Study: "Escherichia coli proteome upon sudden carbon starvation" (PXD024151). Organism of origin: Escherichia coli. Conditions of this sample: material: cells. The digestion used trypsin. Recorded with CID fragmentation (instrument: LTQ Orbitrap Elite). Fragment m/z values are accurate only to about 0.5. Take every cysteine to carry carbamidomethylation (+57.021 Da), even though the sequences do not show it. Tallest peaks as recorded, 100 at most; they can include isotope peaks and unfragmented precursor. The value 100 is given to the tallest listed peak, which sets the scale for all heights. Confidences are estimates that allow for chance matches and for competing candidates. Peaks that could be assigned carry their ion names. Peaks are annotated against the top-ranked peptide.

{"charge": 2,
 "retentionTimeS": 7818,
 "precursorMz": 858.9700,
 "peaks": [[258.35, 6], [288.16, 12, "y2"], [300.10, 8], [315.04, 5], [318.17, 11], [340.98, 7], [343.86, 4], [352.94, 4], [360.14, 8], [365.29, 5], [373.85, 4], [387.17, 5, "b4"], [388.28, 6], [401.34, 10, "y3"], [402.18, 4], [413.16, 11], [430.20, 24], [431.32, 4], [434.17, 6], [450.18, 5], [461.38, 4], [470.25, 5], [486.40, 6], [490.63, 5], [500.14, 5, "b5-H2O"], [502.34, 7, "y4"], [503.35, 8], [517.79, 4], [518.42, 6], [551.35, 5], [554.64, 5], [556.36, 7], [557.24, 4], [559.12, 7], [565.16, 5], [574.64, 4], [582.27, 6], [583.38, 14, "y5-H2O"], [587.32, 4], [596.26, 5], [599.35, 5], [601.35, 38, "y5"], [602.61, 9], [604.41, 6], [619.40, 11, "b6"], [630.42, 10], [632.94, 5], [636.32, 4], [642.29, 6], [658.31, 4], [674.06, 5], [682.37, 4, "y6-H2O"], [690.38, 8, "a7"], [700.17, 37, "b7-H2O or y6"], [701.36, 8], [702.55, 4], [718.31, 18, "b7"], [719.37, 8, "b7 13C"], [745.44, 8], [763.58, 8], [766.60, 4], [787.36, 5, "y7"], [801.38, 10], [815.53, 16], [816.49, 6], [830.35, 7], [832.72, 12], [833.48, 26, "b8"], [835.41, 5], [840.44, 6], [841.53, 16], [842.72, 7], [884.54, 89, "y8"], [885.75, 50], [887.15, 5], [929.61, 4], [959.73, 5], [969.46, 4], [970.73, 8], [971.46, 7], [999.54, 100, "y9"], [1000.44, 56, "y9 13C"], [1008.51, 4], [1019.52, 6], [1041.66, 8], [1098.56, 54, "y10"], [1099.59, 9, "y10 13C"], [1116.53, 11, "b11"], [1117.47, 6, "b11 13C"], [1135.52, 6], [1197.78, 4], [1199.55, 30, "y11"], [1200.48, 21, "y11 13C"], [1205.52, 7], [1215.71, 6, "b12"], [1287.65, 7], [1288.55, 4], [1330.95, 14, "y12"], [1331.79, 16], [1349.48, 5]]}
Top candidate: VTGEMTVDPSVVTLLR (confidence 99%)
PTMs: none | Formula: C74H129N19O25S | Theoretical neutral mass: 1715.9128 Da | Bonds covered: 10 of 15 | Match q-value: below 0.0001 | From protein: Lipophilic envelope-spanning tunnel protein B (letB, P76272) | Residues: 321-336